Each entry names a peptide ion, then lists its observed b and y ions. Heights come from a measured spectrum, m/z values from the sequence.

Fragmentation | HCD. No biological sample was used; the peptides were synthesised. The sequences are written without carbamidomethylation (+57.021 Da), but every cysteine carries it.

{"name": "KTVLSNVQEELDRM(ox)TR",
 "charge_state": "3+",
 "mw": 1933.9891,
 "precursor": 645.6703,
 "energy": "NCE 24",
 "data": [[230.150, 13.0, "b2+"], [290.155, 13.0, "y4++"], [442.302, 4.3, "b4+"], [468.732, 4.3, "y7++"], [703.838, 8.7, "y11++"], [747.354, 43.5, "y12++"], [803.896, 43.5, "y13++"], [853.431, 69.6, "y14++"], [903.954, 100.0, "y15++"]]}

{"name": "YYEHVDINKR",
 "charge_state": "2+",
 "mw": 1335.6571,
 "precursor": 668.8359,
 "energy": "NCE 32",
 "data": [[175.119, 32.0, "y1+"], [303.214, 6.0, "y2+"], [327.134, 27.0, "b2+"], [372.722, 2.0, "y6++"], [417.257, 10.0, "y3+"], [441.251, 100.0, "y7++"], [456.177, 6.0, "b3+"], [505.773, 37.0, "y8++"], [530.341, 41.0, "y4+"], [587.304, 41.0, "y9++"], [593.235, 23.0, "b4+"], [645.368, 86.0, "y5+"], [692.304, 11.0, "b5+"], [744.436, 90.0, "y6+"], [807.331, 10.0, "b6+"], [881.495, 56.0, "y7+"], [920.415, 4.0, "b7+"], [1010.538, 40.0, "y8+"], [1034.458, 2.0, "b8+"], [1162.553, 2.0, "b9+"]]}

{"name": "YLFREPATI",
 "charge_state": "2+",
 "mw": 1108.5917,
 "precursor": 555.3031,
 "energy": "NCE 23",
 "data": [[132.102, 30.0, "y1+"], [233.150, 58.0, "y2+"], [277.155, 40.0, "b2+"], [401.239, 11.0, "y4+"], [403.713, 3.0, "b6++"], [439.232, 10.0, "b7++"], [473.771, 3.0, "y8++"], [489.756, 49.0, "b8++"], [530.282, 3.0, "y5+"], [580.324, 6.0, "b4+"], [686.383, 10.0, "y6+"], [709.367, 20.0, "b5+"], [806.420, 3.0, "b6+"], [833.452, 100.0, "y7+"], [877.457, 80.0, "b7+"], [946.536, 10.0, "y8+"], [978.504, 60.0, "b8+"]]}

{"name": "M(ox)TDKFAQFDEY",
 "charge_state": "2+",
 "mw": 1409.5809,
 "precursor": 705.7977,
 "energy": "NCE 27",
 "data": [[182.081, 65.9, "y1+"], [249.090, 28.2, "b2+"], [311.124, 27.1, "y2+"], [355.663, 2.4, "b6++"], [364.117, 8.2, "b3+"], [419.692, 29.4, "b7++"], [426.151, 18.8, "y3+"], [492.212, 15.3, "b4+"], [493.226, 16.5, "b8++"], [550.740, 100.0, "b9++"], [573.219, 22.4, "y4+"], [615.261, 35.3, "b10++"], [639.281, 25.9, "b5+"], [701.278, 9.4, "y5+"], [710.318, 51.8, "b6+"], [772.315, 3.5, "y6+"], [838.376, 90.6, "b7+"], [919.383, 1.2, "y7+"], [985.445, 38.8, "b8+"], [1047.478, 4.7, "y8+"], [1100.472, 63.5, "b9+"], [1162.505, 10.6, "y9+"], [1229.514, 23.5, "b10+"], [1263.553, 3.5, "y10+"]]}

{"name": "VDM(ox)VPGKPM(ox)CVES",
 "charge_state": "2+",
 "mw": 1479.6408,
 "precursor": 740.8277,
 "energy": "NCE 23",
 "data": [[235.092, 3.0, "y2+"], [334.161, 2.0, "y3+"], [362.138, 62.0, "b3+"], [461.206, 48.0, "b4+"], [494.192, 2.0, "y4+"], [510.728, 5.0, "y9++"], [558.259, 2.0, "b5+"], [574.251, 5.0, "b10++"], [623.785, 10.0, "b11++"], [633.780, 5.0, "y11++"], [688.306, 22.0, "b12++"], [691.293, 2.0, "y12++"], [738.280, 10.0, "y6+"], [743.376, 4.0, "b7+"], [866.375, 2.0, "y7+"], [923.396, 2.0, "y8+"], [987.464, 2.0, "b9+"], [1020.449, 100.0, "y9+"], [1119.517, 6.0, "y10+"], [1147.495, 2.0, "b10+"], [1246.563, 6.0, "b11+"]]}

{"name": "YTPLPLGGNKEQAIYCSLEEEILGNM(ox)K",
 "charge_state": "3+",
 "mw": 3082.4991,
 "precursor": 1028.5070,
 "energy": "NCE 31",
 "data": [[147.113, 13.8, "y1+"], [265.118, 34.5, "b2+"], [294.148, 20.7, "y2+"], [362.171, 13.8, "b3+"], [408.191, 24.1, "y3+"], [465.213, 100.0, "y4+"], [475.255, 27.6, "b4+"], [572.308, 3.4, "b5+"], [578.297, 75.9, "y5+"], [596.300, 6.9, "y10++"], [685.359, 17.2, "b13++"], [691.381, 37.9, "y6+"], [742.413, 6.9, "b7+"], [799.435, 6.9, "b8+"], [820.423, 27.6, "y7+"], [913.478, 6.9, "b9+"], [949.466, 48.3, "y8+"], [1003.506, 6.9, "b18++"], [1078.509, 44.8, "y9+"], [1191.593, 20.7, "y10+"], [1200.064, 6.9, "y21++"], [1278.625, 31.0, "y11+"], [1305.133, 79.3, "y23++"], [1410.201, 13.8, "y25++"], [1438.655, 24.1, "y12+"], [1482.795, 6.9, "b14+"], [1601.719, 20.7, "y13+"]]}

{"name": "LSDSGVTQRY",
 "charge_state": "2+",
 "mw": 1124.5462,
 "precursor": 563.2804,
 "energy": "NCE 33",
 "data": [[182.081, 2.0, "y1+"], [201.123, 28.0, "b2+"], [316.150, 9.0, "b3+"], [338.182, 7.0, "y2+"], [403.182, 3.0, "b4+"], [460.204, 3.0, "b5+"], [466.241, 11.0, "y3+"], [559.272, 1.0, "b6+"], [567.289, 70.0, "y4+"], [666.357, 18.0, "y5+"], [723.378, 54.0, "y6+"], [810.410, 78.0, "y7+"], [925.437, 98.0, "y8+"], [1012.469, 100.0, "y9+"]]}